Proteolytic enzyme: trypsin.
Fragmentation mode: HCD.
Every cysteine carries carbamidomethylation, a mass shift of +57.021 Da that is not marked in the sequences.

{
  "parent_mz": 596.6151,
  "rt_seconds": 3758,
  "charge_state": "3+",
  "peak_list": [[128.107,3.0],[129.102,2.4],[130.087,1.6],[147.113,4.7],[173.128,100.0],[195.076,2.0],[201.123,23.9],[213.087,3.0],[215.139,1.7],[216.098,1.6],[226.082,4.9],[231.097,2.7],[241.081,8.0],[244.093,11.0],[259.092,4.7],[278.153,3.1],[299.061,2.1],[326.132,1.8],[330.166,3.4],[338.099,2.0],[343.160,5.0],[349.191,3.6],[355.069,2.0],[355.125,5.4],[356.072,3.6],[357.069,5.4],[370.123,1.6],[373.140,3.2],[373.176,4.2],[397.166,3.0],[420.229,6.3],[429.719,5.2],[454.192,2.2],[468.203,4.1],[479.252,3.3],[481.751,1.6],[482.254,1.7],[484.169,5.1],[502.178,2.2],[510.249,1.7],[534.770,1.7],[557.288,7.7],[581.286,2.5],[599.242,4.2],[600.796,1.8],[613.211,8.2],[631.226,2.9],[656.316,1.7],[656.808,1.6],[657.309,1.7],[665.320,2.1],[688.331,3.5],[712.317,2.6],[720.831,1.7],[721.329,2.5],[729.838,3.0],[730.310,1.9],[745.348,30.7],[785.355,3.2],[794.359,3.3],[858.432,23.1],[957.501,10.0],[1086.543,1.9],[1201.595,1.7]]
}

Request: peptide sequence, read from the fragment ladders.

The precursor ion (m/z 596.6151, charge 3+) has a neutral mass of 1786.823 Da.

y ladder, starting at 19.018 for water plus a proton, read from the C-terminus:
y1 147.113: +128.095 = K
y2 278.153: +131.040 = M
y3 349.191: +71.038 = A
y4 420.229: +71.038 = A
y5 557.288: +137.059 = H
y6 688.331: +131.043 = M
y7 745.348: +57.017 = G
y8 858.432: +113.084 = L/I
y9 957.501: +99.069 = V
y10 1086.543: +129.042 = E
Intact peptide (MH+) less the final y ion: 701.29 = a gap, left open

Beginning at a proton (1.007), read the b ions from the N-terminus:
b2 201.123: +200.116 = a gap that could be L/I + S, or T + V
b3 330.166: +129.043 = E

The complement of y 1086.543 lies 372.13 from b 330.166: a gap, left open

So far the sequence reads (200.116 Da)E(372.13 Da)EVLGMHAAMK, with masses in place of the unread parts. Mass does not tell L from I, so L stands for either.

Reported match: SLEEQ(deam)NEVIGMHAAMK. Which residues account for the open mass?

200.116: SL, 200.116 by calculation
372.13: EQ(deam)N, 372.128 by calculation
Calculated mass 1786.823 Da; observed 1786.823 Da.

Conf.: probable
Lower-ranked matches: SLEEQN(deam)EVIGMHAAMK (unlikely)
Explained peaks for the first candidate: y1-H2O = 129.102 | y1-NH3 = 130.087 | y1 = 147.113 | a2 = 173.128 | b2 = 201.123 | Q(deam)N-CO internal = 216.098 | EE-CO internal = 231.097 | EE-H2O internal = 241.081 | Q(deam)N internal = 244.093 | EE internal = 259.092 | y2 = 278.153 | b3 = 330.166 | NEV internal = 343.160 | y3 = 349.191 | y7²⁺ = 373.176 | GMHA internal = 397.166 | y4 = 420.229 | y8²⁺ = 429.719 | y9²⁺ = 479.252 | EEQ(deam)N internal = 502.178 | y10-H2O²⁺ = 534.770 | y5 = 557.288 | y11²⁺ = 600.796 | y12-H2O²⁺ = 656.316 | y12-NH3²⁺ = 656.808 | y12-NH3²⁺ 13C = 657.309 | y12²⁺ = 665.320 | y6 = 688.331 | y13-H2O²⁺ = 720.831 | y13-NH3²⁺ = 721.329 | y13²⁺ = 729.838 | y7 = 745.348 | y14-H2O²⁺ = 785.355 | y14²⁺ = 794.359 | y8 = 858.432 | y9 = 957.501 | y10 = 1086.543